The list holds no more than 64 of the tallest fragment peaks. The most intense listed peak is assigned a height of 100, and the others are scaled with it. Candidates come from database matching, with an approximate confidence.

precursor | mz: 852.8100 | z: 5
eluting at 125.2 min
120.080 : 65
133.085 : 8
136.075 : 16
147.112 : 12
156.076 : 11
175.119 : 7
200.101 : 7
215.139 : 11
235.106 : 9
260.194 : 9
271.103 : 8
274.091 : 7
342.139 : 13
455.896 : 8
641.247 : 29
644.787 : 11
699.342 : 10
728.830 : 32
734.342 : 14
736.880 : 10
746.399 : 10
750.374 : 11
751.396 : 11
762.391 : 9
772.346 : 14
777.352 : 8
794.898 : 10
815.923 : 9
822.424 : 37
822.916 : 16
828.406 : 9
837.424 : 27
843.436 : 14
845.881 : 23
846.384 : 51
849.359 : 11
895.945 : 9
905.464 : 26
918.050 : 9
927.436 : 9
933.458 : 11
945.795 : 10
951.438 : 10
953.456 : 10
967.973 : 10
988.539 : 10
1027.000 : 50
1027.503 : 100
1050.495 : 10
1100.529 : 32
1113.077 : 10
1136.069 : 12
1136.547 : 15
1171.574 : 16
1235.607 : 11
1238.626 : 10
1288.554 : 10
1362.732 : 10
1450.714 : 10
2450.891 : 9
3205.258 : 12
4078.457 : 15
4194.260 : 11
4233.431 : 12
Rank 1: YLQTIVQHHLEPTTFEDFAAQVFSPAPYHHLPSDADH picked at isotope +1 0.90
Modified residues: none | Calculated mass: 4258.0185 Da | From protein: Ral GTPase-activating protein subunit alpha-1 (RALGAPA1, Q6GYQ0) | Protein's organism: Homo sapiens
Assigned peaks: 120.080 is F immonium | 136.075 is Y immonium | 156.076 is y1 | 200.101 is internal AQ | 215.139 is internal TI | 235.106 is internal FS | 271.103 is y2 | 342.139 is y3 | 641.247 is y6 | 644.787 is y11++ | 728.830 is y13++ | 772.346 is y14++ | 822.424 is b14-H2O++ | 822.916 is b14-NH3++ | 845.881 is y15++ | 846.384 is y15++ M+1 | 1027.000 is b17++ | 1027.503 is b17++ M+1 | 1100.529 is b18++ | 1171.574 is b20++ | 1235.607 is b21++ | 1288.554 is y11 | 1450.714 is b25++

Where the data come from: Source organism: Homo sapiens. Peptides were fragmented with HCD.